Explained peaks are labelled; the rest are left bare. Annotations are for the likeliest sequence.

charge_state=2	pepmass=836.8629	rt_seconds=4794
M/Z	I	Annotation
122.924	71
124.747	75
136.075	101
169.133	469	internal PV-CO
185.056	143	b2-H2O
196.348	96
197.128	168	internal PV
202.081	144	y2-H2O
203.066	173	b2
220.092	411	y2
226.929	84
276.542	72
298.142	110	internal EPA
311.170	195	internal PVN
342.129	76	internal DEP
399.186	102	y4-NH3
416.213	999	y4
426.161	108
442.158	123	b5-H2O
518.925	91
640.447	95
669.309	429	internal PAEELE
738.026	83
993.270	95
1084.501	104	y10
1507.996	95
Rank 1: DSAADEPAEELEPVNS (0.90)
Formula: C68H105N17O32
Error: +0.1 ppm
Intensity explained: 77%
Cleavages seen: 4 of 15
Protein: DNA-binding transcriptional repressor ScoC (hpr, P11065)
Location: 188-203
Species: Bacillus subtilis
Order not shown by the fragments: D1-S2, A3-E6, P7-E12, P13-V14, N15-S16

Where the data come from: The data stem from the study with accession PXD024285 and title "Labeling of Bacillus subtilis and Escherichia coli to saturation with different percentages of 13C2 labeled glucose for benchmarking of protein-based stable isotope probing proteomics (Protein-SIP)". The study's record names Escherichia coli and Bacillus subtilis subsp. subtilis 6051-HGW. Experimental condition: strain: ATCC 6051; material: cells; medium: Bacillus minimal medium with glucose; treatment: glucose-2-13C labeling; dose: 0% 13C2 glucose (natural abundance). Protein digestion was performed with trypsin. MS/MS on Q Exactive Plus, fragmentation by HCD.